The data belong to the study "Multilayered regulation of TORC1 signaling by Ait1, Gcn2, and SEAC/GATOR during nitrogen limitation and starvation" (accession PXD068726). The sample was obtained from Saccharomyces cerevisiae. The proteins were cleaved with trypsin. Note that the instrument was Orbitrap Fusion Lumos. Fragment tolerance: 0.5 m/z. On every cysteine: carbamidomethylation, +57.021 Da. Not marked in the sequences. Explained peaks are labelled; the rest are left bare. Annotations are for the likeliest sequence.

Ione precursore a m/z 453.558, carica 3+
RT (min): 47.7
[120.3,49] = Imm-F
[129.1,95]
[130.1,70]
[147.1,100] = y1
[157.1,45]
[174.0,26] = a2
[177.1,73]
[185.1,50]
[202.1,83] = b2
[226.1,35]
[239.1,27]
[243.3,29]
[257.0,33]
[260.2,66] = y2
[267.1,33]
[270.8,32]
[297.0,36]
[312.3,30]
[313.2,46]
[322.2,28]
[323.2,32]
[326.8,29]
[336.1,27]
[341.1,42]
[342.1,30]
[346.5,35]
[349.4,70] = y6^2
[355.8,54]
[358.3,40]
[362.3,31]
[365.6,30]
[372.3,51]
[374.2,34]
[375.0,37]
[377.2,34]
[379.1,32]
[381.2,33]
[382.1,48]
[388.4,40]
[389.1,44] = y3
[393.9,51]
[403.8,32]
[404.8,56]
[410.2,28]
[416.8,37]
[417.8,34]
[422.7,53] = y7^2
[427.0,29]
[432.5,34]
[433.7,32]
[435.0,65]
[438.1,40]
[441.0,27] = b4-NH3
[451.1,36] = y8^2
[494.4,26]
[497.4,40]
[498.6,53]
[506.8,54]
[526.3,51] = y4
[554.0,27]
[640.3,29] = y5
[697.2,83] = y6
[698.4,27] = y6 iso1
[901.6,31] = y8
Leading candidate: SNQQGFGNHEIK (99%)
Elemental formula: C57H87N19O20 | Monoisotopic mass: 1357.6375 Da | Bonds covered: 9 of 11 | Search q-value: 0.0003 | Protein: Allantoate permease (DAL5, P15365) | Protein positions: 293-304 | Protein's organism: Saccharomyces cerevisiae | Precursor neutral mass: 1357.652 Da